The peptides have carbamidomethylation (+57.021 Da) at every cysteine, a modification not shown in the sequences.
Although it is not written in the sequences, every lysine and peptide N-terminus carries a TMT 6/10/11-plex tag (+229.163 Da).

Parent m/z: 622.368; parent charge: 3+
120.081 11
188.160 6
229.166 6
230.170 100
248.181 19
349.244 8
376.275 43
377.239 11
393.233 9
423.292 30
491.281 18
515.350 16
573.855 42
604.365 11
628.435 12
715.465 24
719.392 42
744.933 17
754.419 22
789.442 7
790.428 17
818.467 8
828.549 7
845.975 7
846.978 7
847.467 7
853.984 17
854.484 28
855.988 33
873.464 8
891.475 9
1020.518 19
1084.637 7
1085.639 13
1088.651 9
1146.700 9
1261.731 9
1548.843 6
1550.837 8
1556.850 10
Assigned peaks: whole tag (230.170), y1 (376.275), y8++ (573.855), b4 (719.392), y5++ (423.292), y4-NH3 (715.465), b7 (1020.518), b2 (491.281), b5 (790.428), y11++ (744.933), y2-NH3 (515.350), y3-NH3 (628.435), b3 (604.365), imm F (120.081), b1 (377.239), y8 (1146.700), y9 (1261.731), b6 (891.475), a1 (349.244), b6-H2O (873.464), y5-NH3 (828.549)
Candidate sequences:
1) FNLDATELSIRK	confident
Molecular formula: C78[13C]8H143N19[15N]2O24; Theoretical neutral mass: 1864.0824 Da; Matched intensity: 67%; Bonds covered: 8 of 11; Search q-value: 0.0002; From protein: Syntaxin-6 (STX6, O43752); Residues: 78-89; Taxon: Homo sapiens; Precursor neutral mass: 1864.082 Da

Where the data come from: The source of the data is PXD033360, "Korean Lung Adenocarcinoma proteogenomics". The sample was taken from Homo sapiens. Conditions of this sample: material: lung tissue; clinical group: never-smoker lung adenocarcinoma without EGFR or ALK alteration; extract: tryptic peptides, high-pH reversed-phase fraction, global proteome; fraction: 16. The sample was digested using trypsin. Acquisition: HCD on Q Exactive.